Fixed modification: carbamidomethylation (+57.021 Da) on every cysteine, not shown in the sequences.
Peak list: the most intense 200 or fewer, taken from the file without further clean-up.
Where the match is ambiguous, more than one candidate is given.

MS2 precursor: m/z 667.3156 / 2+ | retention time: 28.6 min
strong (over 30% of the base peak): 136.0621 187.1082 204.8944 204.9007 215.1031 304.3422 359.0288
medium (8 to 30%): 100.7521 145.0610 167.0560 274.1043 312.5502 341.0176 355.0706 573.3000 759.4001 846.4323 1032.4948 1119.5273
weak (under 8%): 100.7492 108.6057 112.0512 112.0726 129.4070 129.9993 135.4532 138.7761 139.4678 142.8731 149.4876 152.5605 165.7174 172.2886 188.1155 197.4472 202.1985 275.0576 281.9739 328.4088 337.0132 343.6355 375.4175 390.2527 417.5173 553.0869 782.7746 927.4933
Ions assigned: 573.3000 -> y_6, 759.4001 -> y_8 +SV, 846.4323 -> y_9 +S, 1032.4948 -> y_11 +GE, 1119.5273 -> y_12 +S, 215.1031 -> b_2 +DV, 187.1082 -> a_2, 274.1043 -> SGE internal
Top candidate: DVSGESSVGTNGPK
How sure: fairly confident
Lower-ranked matches: nothing close
Formula: C53H88N16O24
Calculated monoisotopic mass: 1332.6157 Da
Mass error: +0.7 ppm
Explained intensity: 30%
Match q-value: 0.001
Order not fixed by the main ion series: D1-V2, G4-E5, S7-V8, G9-K14

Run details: Proteins were digested with trypsin. The spectra were recorded on Q Exactive.